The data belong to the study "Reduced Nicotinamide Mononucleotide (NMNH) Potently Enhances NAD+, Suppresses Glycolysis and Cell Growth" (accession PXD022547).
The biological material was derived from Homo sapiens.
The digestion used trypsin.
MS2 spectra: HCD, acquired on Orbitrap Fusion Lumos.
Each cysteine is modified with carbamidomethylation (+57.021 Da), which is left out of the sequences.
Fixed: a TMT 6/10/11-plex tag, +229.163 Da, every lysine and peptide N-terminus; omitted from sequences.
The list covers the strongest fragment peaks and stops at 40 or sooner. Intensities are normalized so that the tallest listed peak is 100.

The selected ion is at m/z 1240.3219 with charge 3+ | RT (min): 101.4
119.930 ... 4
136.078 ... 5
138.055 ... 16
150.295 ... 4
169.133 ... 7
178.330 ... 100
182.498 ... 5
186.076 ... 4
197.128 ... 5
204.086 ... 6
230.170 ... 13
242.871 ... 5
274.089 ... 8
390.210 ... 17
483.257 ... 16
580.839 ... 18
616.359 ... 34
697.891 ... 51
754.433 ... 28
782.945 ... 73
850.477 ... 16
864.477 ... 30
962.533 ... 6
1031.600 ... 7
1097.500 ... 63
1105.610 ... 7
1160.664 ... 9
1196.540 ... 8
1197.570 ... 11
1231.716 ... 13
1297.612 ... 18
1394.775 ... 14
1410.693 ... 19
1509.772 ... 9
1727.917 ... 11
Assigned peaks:
- 136.078: imm(Y)
- 169.133: PV-CO internal
- 197.128: PV internal
- 230.170: cleaved tag
- 390.210: y3
- 483.257: PVTNA internal
- 580.839: b6(2+)
- 616.359: b7(2+)
- 697.891: b8(2+)
- 754.433: b9(2+)
- 782.945: b10(2+)
- 864.477: b11(2+)
- 962.533: b13(2+)
- 1097.500: y9
- 1105.610: b16(2+)
- 1160.664: b6
- 1231.716: b7
- 1297.612: y11
- 1394.775: b8
- 1410.693: y12
- 1509.772: y13
Candidate: MKEIAEAYLGYPVTNAVITVPAYFNDSQR [strong]
Modifications: only the fixed ones | Calculated monoisotopic mass: 3717.9482 Da | Precursor error: -1.2 ppm | Protein: Heat shock 70 kDa protein 1A (HSPA1A, P0DMV8) | Protein positions: 127-155 | Taxon: Homo sapiens | Order taken from the database: M1-E6, P12-V13, T14-A16, T19-V20, P21-D26, S27-R29